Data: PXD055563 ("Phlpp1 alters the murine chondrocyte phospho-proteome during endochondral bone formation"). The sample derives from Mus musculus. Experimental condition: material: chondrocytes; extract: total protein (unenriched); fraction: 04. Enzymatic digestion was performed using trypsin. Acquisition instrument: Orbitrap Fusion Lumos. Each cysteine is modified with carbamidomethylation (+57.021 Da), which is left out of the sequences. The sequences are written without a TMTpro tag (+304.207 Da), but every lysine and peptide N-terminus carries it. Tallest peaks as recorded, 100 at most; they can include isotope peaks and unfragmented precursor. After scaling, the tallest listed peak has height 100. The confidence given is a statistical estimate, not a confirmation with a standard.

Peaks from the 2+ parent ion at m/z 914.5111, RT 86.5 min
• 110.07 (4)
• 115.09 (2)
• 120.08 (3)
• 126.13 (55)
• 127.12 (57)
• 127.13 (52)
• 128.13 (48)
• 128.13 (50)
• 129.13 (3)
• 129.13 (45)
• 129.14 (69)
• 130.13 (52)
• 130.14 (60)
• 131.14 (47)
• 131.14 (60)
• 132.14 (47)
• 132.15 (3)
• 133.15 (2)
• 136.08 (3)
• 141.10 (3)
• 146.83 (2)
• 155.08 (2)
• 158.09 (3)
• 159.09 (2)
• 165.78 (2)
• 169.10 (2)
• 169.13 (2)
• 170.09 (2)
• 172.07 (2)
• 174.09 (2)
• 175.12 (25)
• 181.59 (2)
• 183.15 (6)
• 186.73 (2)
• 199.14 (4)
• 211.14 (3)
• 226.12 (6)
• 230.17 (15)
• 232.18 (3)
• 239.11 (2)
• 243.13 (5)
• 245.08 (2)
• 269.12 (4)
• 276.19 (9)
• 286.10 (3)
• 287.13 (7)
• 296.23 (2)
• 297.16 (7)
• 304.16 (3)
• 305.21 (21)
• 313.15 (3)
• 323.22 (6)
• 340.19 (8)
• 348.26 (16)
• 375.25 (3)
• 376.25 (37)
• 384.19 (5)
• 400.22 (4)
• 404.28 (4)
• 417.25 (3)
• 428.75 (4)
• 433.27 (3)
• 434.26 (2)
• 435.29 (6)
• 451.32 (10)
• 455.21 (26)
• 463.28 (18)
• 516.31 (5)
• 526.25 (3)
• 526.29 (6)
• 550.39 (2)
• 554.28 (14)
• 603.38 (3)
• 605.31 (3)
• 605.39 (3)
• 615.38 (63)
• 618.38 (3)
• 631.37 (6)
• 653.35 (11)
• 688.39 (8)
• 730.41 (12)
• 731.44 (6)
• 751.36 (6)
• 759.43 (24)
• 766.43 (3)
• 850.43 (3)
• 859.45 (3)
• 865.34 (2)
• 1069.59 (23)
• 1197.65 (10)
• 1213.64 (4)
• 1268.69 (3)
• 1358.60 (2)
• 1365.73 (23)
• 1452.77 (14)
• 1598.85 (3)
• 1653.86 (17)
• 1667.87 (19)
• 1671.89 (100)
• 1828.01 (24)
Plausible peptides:
1. ASPAGAPLEDVVIER (0.99)
Explained intensity: 80% | Bonds covered: 13 of 14 | Protein match: Peptidyl-prolyl cis-trans isomerase FKBP10 (Fkbp10, Q61576) | Protein positions: 33-47 | Protein's organism: Mus musculus | Measured neutral mass: 1827.008 Da | Residues whose order the peaks leave open: P7-L8
Assignments: [(175.12, "y1+"), (304.16, "y2+"), (417.25, "y3+"), (516.31, "y4+"), (615.38, "y5+"), (730.41, "y6+"), (859.45, "y7+"), (1069.59, "y9+"), (1197.65, "y11+"), (1268.69, "y12+"), (1365.73, "y13+"), (1452.77, "y14+"), (376.25, "b1+"), (463.28, "b2+"), (631.37, "b4+"), (688.39, "b5+"), (759.43, "b6+"), (1213.64, "b10+"), (158.09, "y1-NH3+"), (287.13, "y2-NH3+"), (400.22, "y3-NH3+"), (526.29, "y9-H2O++"), (348.26, "a1+"), (435.29, "a2+"), (603.38, "a4+"), (731.44, "a6+"), (1828.01, "precursor+"), (141.10, "internal PA-CO"), (169.10, "internal PA"), (183.15, "internal PL-CO"), (199.14, "internal VV"), (211.14, "internal PL"), (226.12, "internal PAG"), (243.13, "internal LE"), (245.08, "internal ED"), (297.16, "internal PAGA"), (313.15, "internal SPAG"), (340.19, "internal PLE"), (455.21, "internal PLED"), (554.28, "internal PLEDV"), (653.35, "internal PLEDVV"), (305.21, "intact tag"), (126.13, "reporter"), (127.12, "reporter"), (127.13, "reporter"), (128.13, "reporter"), (128.13, "reporter"), (129.13, "reporter"), (129.13, "reporter"), (129.14, "reporter"), (130.13, "reporter"), (130.14, "reporter"), (131.14, "reporter"), (131.14, "reporter"), (132.14, "reporter"), (132.15, "reporter"), (133.15, "reporter")]